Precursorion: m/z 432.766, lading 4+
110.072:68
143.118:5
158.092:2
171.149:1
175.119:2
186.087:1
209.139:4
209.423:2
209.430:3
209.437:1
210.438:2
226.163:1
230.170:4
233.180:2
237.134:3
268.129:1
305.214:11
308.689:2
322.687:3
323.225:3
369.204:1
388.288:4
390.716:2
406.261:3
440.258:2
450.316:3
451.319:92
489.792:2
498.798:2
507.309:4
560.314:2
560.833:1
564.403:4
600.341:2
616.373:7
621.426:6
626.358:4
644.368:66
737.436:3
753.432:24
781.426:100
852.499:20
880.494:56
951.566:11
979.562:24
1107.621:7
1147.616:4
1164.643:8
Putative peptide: (+304.21)-TTHHVVQGLK(+304.21), 99%
Molecular formula: C65[13C]14H132N18[15N]4O20 | Matched intensity: 91% | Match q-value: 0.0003 | Protein match: Titin (TTN, A0A9F5I8Y1) | Species: Python bivittatus
Identified fragments:
451.319,y1
226.163,y1²⁺
564.403,y2
621.426,y3
406.261,b1
507.309,b2
644.368,b3
322.687,b3²⁺
781.426,b4
880.494,b5
979.562,b6
1107.621,b7
1164.643,b8
626.358,b3-H2O
1147.616,b8-NH3
616.373,a3
753.432,a4
852.499,a5
951.566,a6
158.092,internal QG-CO
186.087,internal QG
209.139,internal HV-CO
237.134,internal HV
110.072,immonium H
305.214,whole tag

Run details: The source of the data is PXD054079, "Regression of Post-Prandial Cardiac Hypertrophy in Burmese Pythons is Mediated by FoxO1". Derived from Python bivittatus. enzyme=trypsin. Spectrometer: Q Exactive HF-X. Note that fragments of known charge are reported as if singly charged.